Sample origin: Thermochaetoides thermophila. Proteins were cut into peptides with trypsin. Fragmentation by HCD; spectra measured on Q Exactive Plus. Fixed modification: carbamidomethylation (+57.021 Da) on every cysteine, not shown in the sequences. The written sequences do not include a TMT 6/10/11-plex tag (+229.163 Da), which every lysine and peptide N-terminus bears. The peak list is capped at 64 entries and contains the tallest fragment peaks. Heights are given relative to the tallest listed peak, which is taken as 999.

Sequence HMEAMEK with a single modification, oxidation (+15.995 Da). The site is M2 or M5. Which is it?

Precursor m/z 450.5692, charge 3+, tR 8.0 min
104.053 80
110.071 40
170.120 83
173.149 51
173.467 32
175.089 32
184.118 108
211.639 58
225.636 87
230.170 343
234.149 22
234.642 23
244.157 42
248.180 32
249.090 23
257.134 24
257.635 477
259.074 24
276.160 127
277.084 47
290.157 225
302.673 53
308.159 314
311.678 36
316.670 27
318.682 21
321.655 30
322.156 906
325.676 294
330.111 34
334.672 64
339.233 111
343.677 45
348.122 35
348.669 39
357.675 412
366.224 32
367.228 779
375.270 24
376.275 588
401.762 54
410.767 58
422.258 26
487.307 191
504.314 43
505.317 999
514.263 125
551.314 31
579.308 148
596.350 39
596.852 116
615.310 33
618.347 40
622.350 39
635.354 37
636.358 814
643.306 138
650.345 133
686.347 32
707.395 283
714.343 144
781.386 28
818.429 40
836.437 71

site: M2 | peptide: HM(ox)EAMEK. The evidence from b2++ at 257.635, b3++ at 322.156 and y3 at 636.358 fits M2 and not M5.

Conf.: 99%
Ions assigned:
mz,ion
104.053,imm M
110.071,imm H
184.118,b1++
230.170,cleaved tag
244.157,y2-H2O++
249.090,int(M(ox)E-CO)
257.635,b2++
259.074,int(M(ox)E-H2O)
277.084,int(M(ox)E)
318.682,y3++
322.156,b3++
330.111,int(M(ox)EA-H2O)
339.233,a1
348.122,int(M(ox)EA)
348.669,b4-H2O++
357.675,b4++
367.228,b1
376.275,y1
487.307,y2-H2O
505.317,y2
514.263,b2
579.308,b3-CH4SO
615.310,a3
618.347,y3-H2O
636.358,y3
643.306,b3
650.345,b4-CH4SO
686.347,a4
707.395,y4
714.343,b4
781.386,b5-CH4SO
818.429,y5-H2O
836.437,y5